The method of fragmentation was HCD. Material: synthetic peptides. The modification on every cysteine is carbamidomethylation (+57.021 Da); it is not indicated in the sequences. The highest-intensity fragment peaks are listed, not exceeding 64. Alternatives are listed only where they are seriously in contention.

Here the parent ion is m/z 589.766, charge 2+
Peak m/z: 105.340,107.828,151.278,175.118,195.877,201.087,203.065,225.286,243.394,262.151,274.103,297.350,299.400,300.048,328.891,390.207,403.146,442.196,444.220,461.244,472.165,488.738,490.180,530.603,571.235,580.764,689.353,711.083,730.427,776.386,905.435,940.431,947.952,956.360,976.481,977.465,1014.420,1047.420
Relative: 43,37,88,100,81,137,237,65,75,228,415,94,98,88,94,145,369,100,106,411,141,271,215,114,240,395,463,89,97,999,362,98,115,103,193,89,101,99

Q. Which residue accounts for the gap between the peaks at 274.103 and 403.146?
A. The gap equals 129.043 and corresponds to glutamate (E), which has a residue mass of 129.043.

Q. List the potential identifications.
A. SDAESVEAQSR
Posterior probability: 0.99
Not ruled out: none

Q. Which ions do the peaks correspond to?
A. 175.118 y1 | 262.151 y2 | 390.207 y3 | 461.244 y4 | 689.353 y6 | 776.386 y7 | 905.435 y8 | 976.481 y9 | 488.738 y9++ | 203.065 b2 | 274.103 b3 | 403.146 b4 | 490.180 b5 | 444.220 y4-NH3 | 472.165 b5-H2O | 571.235 b6-H2O | 580.764 precursor-H2O++ | 201.087 int(AE)

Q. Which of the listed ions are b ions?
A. b2, b3, b4 and b5.

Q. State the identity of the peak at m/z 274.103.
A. It is b3 at m/z 274.103: the first 3 residues (SDA), charge 1+.